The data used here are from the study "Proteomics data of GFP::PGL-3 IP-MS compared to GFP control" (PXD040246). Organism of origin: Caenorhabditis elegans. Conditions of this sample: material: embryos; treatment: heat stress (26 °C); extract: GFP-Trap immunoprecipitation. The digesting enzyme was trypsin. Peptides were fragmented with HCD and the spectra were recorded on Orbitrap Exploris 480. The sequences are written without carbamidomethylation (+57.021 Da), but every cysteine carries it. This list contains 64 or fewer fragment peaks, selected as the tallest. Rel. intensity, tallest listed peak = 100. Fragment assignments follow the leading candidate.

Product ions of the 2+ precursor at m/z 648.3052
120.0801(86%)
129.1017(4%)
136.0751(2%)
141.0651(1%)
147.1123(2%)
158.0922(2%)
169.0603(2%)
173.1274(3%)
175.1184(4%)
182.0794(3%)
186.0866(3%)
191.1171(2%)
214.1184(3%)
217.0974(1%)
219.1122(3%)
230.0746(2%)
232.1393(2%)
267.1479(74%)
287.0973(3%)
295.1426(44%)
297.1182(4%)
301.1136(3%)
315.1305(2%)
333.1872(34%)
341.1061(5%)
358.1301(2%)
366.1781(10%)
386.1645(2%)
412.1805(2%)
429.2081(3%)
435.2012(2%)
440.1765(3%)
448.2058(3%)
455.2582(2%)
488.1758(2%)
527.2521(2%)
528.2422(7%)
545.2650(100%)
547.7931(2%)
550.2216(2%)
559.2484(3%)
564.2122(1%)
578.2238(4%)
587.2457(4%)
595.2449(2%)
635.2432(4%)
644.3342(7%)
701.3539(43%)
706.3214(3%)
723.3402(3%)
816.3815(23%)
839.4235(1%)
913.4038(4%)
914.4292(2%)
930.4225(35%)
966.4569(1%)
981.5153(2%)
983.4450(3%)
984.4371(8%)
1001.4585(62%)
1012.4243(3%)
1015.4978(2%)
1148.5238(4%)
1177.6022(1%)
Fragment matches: 175.1184 -> y1 +R, 232.1393 -> y2 +G, 333.1872 -> y3 +T, 545.2650 -> y5 +PD, 644.3342 -> y6 +V, 701.3539 -> y7 +G, 816.3815 -> y8 +D, 930.4225 -> y9 +N, 1001.4585 -> y10 +A, 1148.5238 -> y11 +F, 295.1426 -> b2 +FF, 366.1781 -> b3 +A, 595.2449 -> b5 +ND, 158.0922 -> y1-NH3, 527.2521 -> y5-H2O, 528.2422 -> y5-NH3, 913.4038 -> y9-NH3, 983.4450 -> y10-H2O, 984.4371 -> y10-NH3, 578.2238 -> b5-NH3, 635.2432 -> b6-NH3, 267.1479 -> a2, 186.0866 -> internal AN, 191.1171 -> internal FA-CO, 219.1122 -> internal FA, 230.0746 -> internal ND, 287.0973 -> internal NDG, 301.1136 -> internal AND, 386.1645 -> internal NDGV, 120.0801 -> F immonium
Ranking: {"FFANDGVPDTGR": 0.99}
Precursor mass error: +1.3 ppm
Explained intensity: 88%
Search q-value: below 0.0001
Protein: DNA replication licensing factor mcm-5 (mcm-5, Q21902)
Location: 15-26
Observed mass: 1294.596 Da
Order taken from the database: P8-D9